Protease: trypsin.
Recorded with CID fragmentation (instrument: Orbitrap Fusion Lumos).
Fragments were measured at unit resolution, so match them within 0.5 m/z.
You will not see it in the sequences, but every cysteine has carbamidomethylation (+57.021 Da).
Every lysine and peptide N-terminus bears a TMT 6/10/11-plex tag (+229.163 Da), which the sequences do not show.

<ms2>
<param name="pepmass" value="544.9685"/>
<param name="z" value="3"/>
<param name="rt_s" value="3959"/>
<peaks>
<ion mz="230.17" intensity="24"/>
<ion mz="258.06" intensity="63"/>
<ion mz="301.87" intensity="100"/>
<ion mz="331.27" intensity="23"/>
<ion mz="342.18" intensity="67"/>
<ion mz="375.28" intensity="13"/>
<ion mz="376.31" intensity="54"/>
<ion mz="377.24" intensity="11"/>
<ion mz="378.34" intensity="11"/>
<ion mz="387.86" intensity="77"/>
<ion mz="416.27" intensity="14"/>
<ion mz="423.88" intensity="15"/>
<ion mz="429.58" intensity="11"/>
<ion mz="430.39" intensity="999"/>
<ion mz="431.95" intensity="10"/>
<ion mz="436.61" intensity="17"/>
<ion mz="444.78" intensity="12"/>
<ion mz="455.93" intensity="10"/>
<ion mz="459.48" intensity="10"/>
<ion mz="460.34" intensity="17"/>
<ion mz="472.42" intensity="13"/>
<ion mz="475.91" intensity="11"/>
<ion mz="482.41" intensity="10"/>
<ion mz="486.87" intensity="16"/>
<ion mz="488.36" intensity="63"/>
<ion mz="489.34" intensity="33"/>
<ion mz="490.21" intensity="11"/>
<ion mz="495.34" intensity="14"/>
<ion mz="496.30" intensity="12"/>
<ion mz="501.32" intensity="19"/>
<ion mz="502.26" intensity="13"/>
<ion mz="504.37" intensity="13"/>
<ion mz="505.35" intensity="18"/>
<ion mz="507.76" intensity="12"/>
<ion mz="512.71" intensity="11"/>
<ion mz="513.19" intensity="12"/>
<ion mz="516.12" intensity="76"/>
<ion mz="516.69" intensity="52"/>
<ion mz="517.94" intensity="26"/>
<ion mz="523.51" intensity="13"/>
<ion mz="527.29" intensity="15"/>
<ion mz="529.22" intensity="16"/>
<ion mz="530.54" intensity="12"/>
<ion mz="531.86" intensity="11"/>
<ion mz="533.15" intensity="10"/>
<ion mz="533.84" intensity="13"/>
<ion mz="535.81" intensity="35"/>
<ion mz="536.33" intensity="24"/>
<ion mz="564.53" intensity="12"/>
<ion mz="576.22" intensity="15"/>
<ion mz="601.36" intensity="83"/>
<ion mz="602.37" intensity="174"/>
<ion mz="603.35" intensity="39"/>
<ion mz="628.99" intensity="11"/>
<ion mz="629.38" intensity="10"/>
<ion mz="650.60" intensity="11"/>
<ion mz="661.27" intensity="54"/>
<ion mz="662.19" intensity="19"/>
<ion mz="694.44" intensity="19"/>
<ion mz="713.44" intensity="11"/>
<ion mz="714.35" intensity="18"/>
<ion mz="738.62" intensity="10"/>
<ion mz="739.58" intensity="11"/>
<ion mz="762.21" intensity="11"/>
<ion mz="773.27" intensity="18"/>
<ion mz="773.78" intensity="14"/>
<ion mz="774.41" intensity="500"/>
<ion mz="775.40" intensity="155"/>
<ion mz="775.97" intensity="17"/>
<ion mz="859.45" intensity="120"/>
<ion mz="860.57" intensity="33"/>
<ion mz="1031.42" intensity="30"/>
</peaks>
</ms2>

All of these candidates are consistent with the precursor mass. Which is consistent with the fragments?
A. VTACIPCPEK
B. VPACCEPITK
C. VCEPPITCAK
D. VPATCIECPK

A fits best.

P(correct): 99%
Fragment matches:
y3++: 301.87
b4++: 331.27
y1+: 376.31
y1+ iso1: 377.24
b5++: 387.86
y5++: 430.39
y2-NH3+: 488.36
b7++: 516.12
y3+: 602.37
y3+ iso1: 603.35
b4+: 661.27
b4+ iso1: 662.19
b5+: 774.41
b5+ iso1: 775.40
y5+: 859.45
y5+ iso1: 860.57
b7+: 1031.42